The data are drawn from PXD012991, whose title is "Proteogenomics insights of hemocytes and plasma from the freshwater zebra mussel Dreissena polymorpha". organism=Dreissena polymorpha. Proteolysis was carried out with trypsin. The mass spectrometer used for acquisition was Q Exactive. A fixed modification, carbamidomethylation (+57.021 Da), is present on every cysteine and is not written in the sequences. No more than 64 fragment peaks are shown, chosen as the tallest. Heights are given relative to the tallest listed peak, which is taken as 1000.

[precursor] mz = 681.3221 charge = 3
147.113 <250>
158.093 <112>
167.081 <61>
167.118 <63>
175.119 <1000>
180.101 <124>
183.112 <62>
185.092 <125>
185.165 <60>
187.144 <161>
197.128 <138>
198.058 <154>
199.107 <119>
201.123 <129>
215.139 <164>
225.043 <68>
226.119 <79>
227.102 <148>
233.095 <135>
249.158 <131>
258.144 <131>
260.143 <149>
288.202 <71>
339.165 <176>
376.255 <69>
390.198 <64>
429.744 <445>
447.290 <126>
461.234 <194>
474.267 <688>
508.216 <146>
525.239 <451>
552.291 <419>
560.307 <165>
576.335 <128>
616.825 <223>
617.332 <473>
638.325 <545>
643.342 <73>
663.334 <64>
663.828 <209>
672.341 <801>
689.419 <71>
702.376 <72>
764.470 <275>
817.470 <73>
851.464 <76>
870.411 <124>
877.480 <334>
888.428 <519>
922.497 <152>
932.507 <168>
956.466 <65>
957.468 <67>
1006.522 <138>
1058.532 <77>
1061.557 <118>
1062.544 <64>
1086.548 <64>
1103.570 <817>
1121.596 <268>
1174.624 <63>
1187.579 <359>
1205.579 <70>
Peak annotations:
y1	147.11
y3	376.26
y4	447.29
y5	576.34
y6	689.42
y7	817.47
y8	932.51
y9	1061.56
y10	1174.62
Likeliest peptide: SAMM[Oxidation]EGSGTLEDQLEATKK (prob. 0.60); or SAM[Oxidation]MEGSGTLEDQLEATKK (prob. 0.25)
Too few site-determining ions to place the modification firmly.
From protein: SH3 domain-containing protein (DPMN_194384, A0A9D3XYY4); Location: 1877-1895; Species: Dreissena polymorpha; Neutral mass: 2040.944 Da
Apparently also in the isolation window: KMPEGFLVANEK (2+), giving b2 260.14, y3 390.20, y4 461.23, y5 560.31, y8 877.48, y9 1006.52, y10 1103.57